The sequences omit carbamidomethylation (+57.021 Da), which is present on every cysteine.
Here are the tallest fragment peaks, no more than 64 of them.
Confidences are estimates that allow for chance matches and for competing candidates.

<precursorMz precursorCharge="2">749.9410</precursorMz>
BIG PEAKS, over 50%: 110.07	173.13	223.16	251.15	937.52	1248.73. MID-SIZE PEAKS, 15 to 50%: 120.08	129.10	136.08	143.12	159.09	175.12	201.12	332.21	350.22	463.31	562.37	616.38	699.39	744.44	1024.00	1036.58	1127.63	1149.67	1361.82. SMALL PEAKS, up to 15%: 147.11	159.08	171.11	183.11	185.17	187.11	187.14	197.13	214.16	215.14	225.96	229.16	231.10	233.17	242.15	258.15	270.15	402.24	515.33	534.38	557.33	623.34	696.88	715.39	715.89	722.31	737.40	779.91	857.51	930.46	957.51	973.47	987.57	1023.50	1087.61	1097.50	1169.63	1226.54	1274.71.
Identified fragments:
175.12 → y1
937.52 → y7
1036.58 → y8
1149.67 → y9
1248.73 → y10
1361.82 → y11
251.15 → b2
350.22 → b3
463.31 → b4
562.37 → b5
332.21 → b3-18
223.16 → a2
534.38 → a5
197.13 → int. VP
110.07 → imm. H
120.08 → imm. F
136.08 → imm. Y
Candidates, best first: {"HLVLVPELIFYR": 0.99}
Formula: C74H115N17O16
Calculated mass: 1497.8708 Da
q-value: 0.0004
Residues whose order the peaks leave open: P6-Y11
Looks chimeric with: QLAGPDM[+15.9949]EISVTELQTILNR, charge 3, m/z 748.73; its peaks: b2 242.15, y3 402.24, y4 515.33, y5 616.38, y6 744.44, y9 1087.61

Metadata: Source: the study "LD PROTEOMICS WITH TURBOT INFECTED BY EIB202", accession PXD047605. Sample from Scophthalmus maximus. The sample: material: liver lipid droplets; time: 48 hours post-injection; treatment: PBS injection (control). Protease used: trypsin. Acquisition: HCD on Q Exactive HF.